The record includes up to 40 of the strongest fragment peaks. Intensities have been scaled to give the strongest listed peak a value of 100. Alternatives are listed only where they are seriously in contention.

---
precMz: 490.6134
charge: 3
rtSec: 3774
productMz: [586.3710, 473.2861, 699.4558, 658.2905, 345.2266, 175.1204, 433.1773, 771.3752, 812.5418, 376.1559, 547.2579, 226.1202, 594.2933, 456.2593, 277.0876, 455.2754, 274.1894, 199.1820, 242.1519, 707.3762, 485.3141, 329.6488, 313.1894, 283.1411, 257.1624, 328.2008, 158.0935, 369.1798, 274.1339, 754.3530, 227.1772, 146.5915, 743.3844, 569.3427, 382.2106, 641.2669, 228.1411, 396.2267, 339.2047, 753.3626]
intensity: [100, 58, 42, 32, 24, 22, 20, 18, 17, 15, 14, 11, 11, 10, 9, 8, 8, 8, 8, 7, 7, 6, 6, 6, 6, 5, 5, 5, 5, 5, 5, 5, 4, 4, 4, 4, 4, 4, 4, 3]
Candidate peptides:
#1 M[Oxidation]EVGPQLLLQAVR	99%
Formula: C64H112N18O19S
Cleavages seen: 10 of 12
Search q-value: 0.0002
Species: Homo sapiens
Fragment annotation:
586.37  y5
473.29  y4
699.46  y6
658.29  b6
345.23  y3
175.12  y1
433.18  b4
771.38  b7
812.54  y7
376.16  b3
226.12  int PQ
594.29  b6-CH4SO
456.26  y4-NH3
277.09  b2
455.28  y4-H2O
274.19  y2
199.18  int LL-CO
242.15  int QL
707.38  b7-CH4SO
313.19  int LQA
283.14  int GPQ
257.16  y2-NH3
328.20  y3-NH3
158.09  y1-NH3
369.18  b4-CH4SO
754.35  b7-NH3
227.18  int LL
743.38  a7
569.34  y5-NH3
382.21  int VGPQ
641.27  b6-NH3
396.23  int GPQL
339.20  int PQL
753.36  b7-H2O

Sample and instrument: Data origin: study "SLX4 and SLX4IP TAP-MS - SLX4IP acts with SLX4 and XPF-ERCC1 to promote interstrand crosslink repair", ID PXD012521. Sample: Homo sapiens. Sample details: strain: HEK293T; material: cells; treatment: untreated; extract: tandem affinity purification (streptavidin and S-protein beads). Proteins were digested with trypsin. Fragmentation: HCD; instrument: Q Exactive.